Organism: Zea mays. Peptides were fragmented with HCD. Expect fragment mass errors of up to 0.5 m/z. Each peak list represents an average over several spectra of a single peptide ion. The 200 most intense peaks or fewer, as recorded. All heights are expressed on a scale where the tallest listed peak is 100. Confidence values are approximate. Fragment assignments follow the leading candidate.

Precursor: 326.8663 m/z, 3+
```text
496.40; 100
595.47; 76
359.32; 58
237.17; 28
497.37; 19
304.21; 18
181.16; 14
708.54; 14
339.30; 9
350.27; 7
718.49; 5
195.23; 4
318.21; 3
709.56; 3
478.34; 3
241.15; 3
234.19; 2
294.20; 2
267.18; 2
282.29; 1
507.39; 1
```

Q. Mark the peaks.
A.
496.40 → y4
595.47 → y5
359.32 → y3
237.17 → y6+++
497.37 → y4 iso1
708.54 → y6
709.56 → y6 iso1

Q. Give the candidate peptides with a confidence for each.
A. VGNIVHALR
Confidence in the match: high, 98%
Other contenders: none close

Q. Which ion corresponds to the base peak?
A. Ion y4 is the peak at m/z 496.40: the last 4 residues (HALR), charge 1+.

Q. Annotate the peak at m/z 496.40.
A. The identity of the m/z 496.40 peak is y4: the last 4 residues (HALR), charge 1+.

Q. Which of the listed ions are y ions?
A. y3, y4, y5 and y6.